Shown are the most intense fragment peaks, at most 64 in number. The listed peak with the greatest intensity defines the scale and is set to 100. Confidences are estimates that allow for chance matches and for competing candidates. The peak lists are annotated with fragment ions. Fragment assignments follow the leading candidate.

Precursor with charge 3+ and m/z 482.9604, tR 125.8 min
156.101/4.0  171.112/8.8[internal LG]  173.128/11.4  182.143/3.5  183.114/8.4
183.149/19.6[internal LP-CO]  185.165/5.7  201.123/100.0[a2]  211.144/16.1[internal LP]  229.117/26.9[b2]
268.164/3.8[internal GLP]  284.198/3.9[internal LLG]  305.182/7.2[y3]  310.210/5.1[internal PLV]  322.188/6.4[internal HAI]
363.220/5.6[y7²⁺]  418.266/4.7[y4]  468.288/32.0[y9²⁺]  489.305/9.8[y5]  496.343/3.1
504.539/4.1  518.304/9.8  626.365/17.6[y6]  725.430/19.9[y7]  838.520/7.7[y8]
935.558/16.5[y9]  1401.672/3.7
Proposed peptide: DLLGLPLVHAISAK
Est. probability: 99%
Modifications: none
Molecular formula: C67H115N17O18
Error: -0.8 ppm
Bonds covered: 8 of 13
Protein's organism: Cupriavidus metallidurans
Precursor neutral mass: 1445.859 Da

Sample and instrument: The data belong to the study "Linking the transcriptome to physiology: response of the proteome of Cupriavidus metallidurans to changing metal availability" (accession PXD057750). The sample material stems from Cupriavidus metallidurans CH34. Sample conditions: medium: Tris-buffered mineral salt medium with sodium gluconate. The enzyme used for digestion was trypsin. The instrument in this experiment was Orbitrap Exploris 480; ions were fragmented by HCD.